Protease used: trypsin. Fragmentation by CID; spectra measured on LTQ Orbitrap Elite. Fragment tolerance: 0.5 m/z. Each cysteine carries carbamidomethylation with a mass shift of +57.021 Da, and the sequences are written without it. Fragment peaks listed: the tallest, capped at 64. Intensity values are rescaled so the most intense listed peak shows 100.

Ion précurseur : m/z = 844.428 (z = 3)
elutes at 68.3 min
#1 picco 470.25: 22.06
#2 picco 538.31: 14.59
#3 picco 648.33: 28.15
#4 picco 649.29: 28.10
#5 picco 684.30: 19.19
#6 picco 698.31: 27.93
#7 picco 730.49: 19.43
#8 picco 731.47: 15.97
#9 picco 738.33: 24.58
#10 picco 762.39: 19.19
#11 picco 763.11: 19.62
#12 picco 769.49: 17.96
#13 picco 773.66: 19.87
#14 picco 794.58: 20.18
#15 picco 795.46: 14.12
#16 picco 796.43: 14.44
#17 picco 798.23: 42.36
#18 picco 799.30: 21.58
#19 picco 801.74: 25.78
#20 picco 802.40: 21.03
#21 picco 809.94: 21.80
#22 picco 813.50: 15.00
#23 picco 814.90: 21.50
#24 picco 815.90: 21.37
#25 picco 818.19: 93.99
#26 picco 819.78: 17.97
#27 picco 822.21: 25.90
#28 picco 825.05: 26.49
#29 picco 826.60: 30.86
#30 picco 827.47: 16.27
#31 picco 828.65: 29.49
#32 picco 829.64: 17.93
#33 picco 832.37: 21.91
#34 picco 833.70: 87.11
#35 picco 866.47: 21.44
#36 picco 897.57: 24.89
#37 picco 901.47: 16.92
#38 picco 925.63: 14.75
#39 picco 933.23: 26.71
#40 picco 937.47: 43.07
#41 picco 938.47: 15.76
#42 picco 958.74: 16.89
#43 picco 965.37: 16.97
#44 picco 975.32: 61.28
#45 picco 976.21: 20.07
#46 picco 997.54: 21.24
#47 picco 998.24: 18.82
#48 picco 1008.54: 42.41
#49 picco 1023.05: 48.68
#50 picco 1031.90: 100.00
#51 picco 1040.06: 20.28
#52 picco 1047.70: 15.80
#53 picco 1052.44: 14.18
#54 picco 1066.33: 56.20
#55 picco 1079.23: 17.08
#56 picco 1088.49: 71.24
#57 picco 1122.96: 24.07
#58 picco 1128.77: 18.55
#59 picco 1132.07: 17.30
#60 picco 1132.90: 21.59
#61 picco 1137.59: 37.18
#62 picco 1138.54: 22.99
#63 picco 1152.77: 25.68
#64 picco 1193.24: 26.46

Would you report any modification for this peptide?
No, none.

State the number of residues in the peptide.
23 amino acid residues.

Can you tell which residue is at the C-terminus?
K = lysine.

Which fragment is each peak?
  470.25 b5
  538.31 y4
  648.33 b12 2+
  730.49 b7
  738.33 y6
  762.39 b14 2+
  798.23 b15 2+
  833.70 b16 2+
  866.47 y7
  897.57 b17 2+ or b9-H2O
  901.47 y16 2+
  933.23 b18 2+
  937.47 y8
  938.47 y8 13C
  975.32 y17 2+
  997.54 b19 2+
  1008.54 y9
  1031.90 y18 2+
  1079.23 b20 2+ or y19-H2O 2+
  1088.49 y19 2+
  1128.77 b21 2+
  1137.59 y10
  1138.54 y10 13C
  1152.77 y20 2+
  1193.24 b22 2+ or y21-H2O 2+

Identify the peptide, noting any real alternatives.
GAVEIIFKGHQDVEAAQAEYVEK (prob. 0.99)

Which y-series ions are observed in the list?
y4, y6, y7, y8, y9, y10, y16, y17, y18, y19 and y20.

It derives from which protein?
Propionyl-CoA carboxylase beta chain, mitochondrial (Pccb, Q99MN9), residues 469 to 491.